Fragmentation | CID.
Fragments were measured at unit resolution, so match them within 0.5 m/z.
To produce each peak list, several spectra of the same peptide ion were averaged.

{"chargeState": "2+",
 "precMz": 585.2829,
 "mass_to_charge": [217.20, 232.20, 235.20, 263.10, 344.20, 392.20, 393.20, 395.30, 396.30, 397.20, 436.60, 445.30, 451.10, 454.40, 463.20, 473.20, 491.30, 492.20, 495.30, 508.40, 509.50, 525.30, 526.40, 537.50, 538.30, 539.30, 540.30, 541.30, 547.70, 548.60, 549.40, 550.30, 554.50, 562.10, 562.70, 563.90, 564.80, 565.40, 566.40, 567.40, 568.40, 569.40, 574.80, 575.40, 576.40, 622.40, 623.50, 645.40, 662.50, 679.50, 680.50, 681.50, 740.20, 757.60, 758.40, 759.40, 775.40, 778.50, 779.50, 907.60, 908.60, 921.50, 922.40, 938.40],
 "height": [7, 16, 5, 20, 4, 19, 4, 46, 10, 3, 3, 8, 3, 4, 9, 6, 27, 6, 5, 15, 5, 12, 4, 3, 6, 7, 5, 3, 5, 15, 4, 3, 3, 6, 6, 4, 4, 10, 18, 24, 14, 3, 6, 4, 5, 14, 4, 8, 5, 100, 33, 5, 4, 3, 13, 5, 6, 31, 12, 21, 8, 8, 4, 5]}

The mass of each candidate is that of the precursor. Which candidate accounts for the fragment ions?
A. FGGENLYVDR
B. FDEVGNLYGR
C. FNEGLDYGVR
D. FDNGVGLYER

FDEVGNLYGR, option B. b and y ions that find a matching peak: 3 for A, 15 for B, 3 for C and 4 for D.

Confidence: 0.99
What each peak is: {"y2": 232.20, "y3": 395.30, "y4": 508.40, "y5": 622.40, "y6": 679.50, "y7": 778.50, "y8": 907.60, "b2": 263.10, "b3": 392.20, "b4": 491.30, "b7": 775.40, "y8-H2O^2": 445.30, "b4-H2O": 473.20, "b6-NH3": 645.40, "b7-NH3": 758.40, "b8-NH3": 921.50, "a2": 235.20, "a4": 463.20, "parent-H2O^2": 576.40, "b3 M+1": 393.20, "y3 M+1": 396.30, "b4 M+1": 492.20, "y4 M+1": 509.50, "y5 M+1": 623.50, "y6 M+1": 680.50, "b7-NH3 M+1": 759.40, "y7 M+1": 779.50, "y8 M+1": 908.60, "b8-NH3 M+1": 922.40}